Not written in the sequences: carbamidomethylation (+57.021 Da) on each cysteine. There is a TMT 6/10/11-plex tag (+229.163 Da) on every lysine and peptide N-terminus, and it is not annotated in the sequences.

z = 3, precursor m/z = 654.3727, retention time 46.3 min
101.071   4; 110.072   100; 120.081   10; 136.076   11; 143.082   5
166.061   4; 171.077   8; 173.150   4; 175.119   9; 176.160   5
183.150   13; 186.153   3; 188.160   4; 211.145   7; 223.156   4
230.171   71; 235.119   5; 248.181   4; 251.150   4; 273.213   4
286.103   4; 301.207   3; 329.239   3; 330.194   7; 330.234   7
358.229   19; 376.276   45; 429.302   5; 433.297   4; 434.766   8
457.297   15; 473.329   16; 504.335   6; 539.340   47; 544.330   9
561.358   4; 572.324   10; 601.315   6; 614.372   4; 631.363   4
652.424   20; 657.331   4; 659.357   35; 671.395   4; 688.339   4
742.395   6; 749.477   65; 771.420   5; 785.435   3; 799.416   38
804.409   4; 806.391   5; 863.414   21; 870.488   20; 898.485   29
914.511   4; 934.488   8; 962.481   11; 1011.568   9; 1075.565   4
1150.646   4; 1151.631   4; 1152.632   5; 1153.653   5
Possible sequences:
- QVSDM(+15.99)GVIHPLYK (0.99)
Mods: oxidation on M5
Monoisotopic mass: 1960.0858 Da
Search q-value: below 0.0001
Source protein: Beta-sarcoglycan (Sgcb, P82349)
Protein positions: 114-126
Precursor neutral mass: 1960.096 Da
Fragment annotation: 110.072 [Imm-H] | 230.171 [cleaved tag] | 749.477 [y4] | 539.340 [y2] | 376.276 [y1] | 799.416 [b6-CH4SO] | 659.357 [b4] | 898.485 [b7-CH4SO] | 863.414 [b6] | 652.424 [y3] | 358.229 [b1] | 457.297 [b2] | 183.150 [int(PL-CO)] | 962.481 [b7] | 136.076 [Imm-Y] | 1011.568 [b8-CH4SO] | 544.330 [b3] | 934.488 [a7] | 211.145 [int(PL)] | 330.234 [a1] | 742.395 [b5-CH4SO] | 235.119 [int(HP)] | 806.391 [b5] | 429.302 [a2] | 101.071 [Imm-Q] | 631.363 [a4] | 223.156 [int(IH-CO)] | 251.150 [int(IH)] | 1075.565 [b8]

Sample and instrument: The sample was sourced from Mus musculus. Recorded for this sample: material: skeletal muscle. Digest: trypsin. Measurements were performed with Q Exactive HF as the instrument.